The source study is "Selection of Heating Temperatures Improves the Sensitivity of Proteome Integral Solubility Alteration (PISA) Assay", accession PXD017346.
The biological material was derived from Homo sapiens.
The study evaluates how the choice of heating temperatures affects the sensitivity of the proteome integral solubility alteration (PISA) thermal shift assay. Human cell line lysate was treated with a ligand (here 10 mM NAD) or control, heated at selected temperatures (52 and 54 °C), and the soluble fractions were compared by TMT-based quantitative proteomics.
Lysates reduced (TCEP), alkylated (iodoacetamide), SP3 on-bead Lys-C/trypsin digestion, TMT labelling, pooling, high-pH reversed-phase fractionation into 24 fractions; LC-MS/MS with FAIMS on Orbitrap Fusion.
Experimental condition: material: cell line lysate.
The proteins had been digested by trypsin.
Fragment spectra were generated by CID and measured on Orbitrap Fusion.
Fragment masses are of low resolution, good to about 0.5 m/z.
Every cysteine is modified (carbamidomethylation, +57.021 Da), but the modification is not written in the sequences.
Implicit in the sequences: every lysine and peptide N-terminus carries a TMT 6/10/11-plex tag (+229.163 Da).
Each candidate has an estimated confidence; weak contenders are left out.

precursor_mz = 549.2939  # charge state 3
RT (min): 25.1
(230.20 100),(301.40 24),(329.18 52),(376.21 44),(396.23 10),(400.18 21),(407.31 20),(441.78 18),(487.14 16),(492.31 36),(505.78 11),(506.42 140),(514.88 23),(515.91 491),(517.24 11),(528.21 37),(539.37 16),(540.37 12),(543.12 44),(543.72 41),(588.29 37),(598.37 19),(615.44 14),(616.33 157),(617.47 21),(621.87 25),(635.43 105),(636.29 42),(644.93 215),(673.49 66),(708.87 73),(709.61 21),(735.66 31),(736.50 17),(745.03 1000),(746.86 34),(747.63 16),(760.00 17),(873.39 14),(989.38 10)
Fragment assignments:
m/z 376.21: y1
m/z 635.43: y3
m/z 515.91: y6(2+)
m/z 673.49: y9(2+)
m/z 301.40: b1
m/z 400.18: b2
m/z 616.33: b4
m/z 506.42: b7(2+)
m/z 617.47: b4+i
m/z 636.29: y3+i
Best hit: AVSEIMEMQK + a sodium ion in place of a proton (+21.982 Da) (site open)
ID confidence: strong
Could also be: -
Protein match: Isoform 4 of Inhibitor of nuclear factor kappa-B kinase-interacting protein (IKBIP, Q70UQ0-4); Species: Homo sapiens